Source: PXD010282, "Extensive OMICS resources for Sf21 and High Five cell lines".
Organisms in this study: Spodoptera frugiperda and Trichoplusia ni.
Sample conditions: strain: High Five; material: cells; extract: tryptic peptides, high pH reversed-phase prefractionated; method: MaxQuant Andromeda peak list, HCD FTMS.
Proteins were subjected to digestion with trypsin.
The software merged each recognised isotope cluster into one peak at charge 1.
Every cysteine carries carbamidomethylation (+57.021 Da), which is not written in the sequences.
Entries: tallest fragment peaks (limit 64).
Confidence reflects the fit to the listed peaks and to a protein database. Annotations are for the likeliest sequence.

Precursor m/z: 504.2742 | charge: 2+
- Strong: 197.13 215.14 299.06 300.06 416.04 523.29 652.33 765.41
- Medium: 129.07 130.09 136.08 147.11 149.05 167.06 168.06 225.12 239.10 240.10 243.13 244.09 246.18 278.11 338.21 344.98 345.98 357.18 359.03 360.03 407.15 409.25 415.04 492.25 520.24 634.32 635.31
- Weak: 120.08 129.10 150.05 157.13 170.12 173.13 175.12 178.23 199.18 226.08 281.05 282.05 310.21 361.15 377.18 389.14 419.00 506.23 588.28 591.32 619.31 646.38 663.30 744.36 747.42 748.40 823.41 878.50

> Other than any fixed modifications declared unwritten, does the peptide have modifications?
No, there is none to report.

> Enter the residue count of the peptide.
Residues: 8.

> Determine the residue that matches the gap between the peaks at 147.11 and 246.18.
Spacing 99.07 -> valine (V), residue mass 99.07.

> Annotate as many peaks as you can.
147.11 -> y_1 +K, 246.18 -> y_2 +V, 409.25 -> y_3 +Y, 523.29 -> y_4 +N, 652.33 -> y_5 +E, 765.41 -> y_6 +I, 878.50 -> y_7 +I, 243.13 -> b_2 +EI, 129.10 -> y_1-H2O, 130.09 -> y_1-NH3, 634.32 -> y_5-H2O, 225.12 -> b_2-H2O, 338.21 -> b_3-H2O, 744.36 -> b_6-H2O, 215.14 -> a_2, 226.08 -> int. EN-H2O, 244.09 -> int. EN, 278.11 -> int. NY, 357.18 -> int. IEN, 377.18 -> int. NYV, 389.14 -> int. ENY-H2O, 407.15 -> int. ENY, 520.24 -> int. IENY, 136.08 -> immonium Y

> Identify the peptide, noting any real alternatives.
EIIENYVK
Estimated confidence: 0.99

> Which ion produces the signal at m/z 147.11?
The peak at m/z 147.11 is assigned to y_1, which represents the last residue (K), charge 1+.